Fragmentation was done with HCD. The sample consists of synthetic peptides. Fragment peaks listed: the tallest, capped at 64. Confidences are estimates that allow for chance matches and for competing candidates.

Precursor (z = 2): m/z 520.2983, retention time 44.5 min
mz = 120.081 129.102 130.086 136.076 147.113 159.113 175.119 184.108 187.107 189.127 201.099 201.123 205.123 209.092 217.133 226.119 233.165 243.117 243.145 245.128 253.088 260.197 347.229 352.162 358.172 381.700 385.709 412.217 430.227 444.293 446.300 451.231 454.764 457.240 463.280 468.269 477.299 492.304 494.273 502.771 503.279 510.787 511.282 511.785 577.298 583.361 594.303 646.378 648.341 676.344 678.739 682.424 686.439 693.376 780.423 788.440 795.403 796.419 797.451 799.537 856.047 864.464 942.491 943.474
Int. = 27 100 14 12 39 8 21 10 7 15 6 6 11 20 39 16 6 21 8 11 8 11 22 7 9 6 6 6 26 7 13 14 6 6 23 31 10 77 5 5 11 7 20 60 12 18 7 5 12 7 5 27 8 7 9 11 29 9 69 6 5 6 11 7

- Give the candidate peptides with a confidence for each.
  {"NKDVHVSLK": "high, 99%"}

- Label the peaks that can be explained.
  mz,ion
147.11,y1
260.20,y2
347.23,y3
446.30,y4
583.36,y5
682.42,y6
797.45,y7
463.28,y8^2+
243.15,b2
358.17,b3
457.24,b4
594.30,b5
693.38,b6
129.10,y1-18
130.09,y1-17
780.42,y7-17
454.76,y8-17^2+
226.12,b2-17
676.34,b6-17
381.70,b7-18^2+
511.79,precursor-17^2+
352.16,internal DVH
451.23,internal DVHV

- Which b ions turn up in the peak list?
  b2, b3, b4, b5 and b6.

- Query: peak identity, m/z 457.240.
  The identity of the m/z 457.240 peak is b4: the first 4 residues (NKDV), charge 1+.

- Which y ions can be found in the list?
  y1, y2, y3, y4, y5, y6, y7 and y8.